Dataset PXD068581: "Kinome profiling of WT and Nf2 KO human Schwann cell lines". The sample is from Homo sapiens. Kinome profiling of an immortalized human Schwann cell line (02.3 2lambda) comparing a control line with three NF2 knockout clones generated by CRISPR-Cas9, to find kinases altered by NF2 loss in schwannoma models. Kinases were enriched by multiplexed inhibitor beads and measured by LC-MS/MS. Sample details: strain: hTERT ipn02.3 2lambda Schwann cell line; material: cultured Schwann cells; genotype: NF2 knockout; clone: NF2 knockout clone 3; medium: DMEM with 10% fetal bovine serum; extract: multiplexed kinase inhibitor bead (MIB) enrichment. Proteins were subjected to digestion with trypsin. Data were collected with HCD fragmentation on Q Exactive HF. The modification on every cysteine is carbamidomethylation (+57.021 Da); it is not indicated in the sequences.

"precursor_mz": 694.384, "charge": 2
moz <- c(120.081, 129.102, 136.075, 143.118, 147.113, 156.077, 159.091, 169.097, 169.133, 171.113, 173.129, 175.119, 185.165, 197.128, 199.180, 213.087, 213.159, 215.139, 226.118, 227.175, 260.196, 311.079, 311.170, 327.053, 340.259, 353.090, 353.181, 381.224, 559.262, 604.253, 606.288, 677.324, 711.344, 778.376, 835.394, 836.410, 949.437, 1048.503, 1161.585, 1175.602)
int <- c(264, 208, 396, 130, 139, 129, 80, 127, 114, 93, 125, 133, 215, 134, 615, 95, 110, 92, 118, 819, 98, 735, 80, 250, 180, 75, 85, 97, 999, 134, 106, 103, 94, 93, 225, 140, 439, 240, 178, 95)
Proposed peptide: ILLVNGTACGEIK [near certain, 99%]
Modifications: only the fixed ones
Formula: C60H106N16O19S
Calculated monoisotopic mass: 1386.7541 Da
Bond coverage: 9 of 12
Protein match: Serine/threonine-protein kinase tousled-like 2 (TLK2, Q86UE8)
Protein positions: 598-610
Observed mass: 1386.753 Da
Explained peaks: [(129.10, "y1-H2O"), (147.11, "y1"), (199.18, "a2"), (227.18, "b2"), (260.20, "y2"), (340.26, "b3"), (606.29, "y5"), (677.32, "y6"), (778.38, "y7"), (835.39, "y8"), (949.44, "y9"), (1048.50, "y10"), (1161.59, "y11")]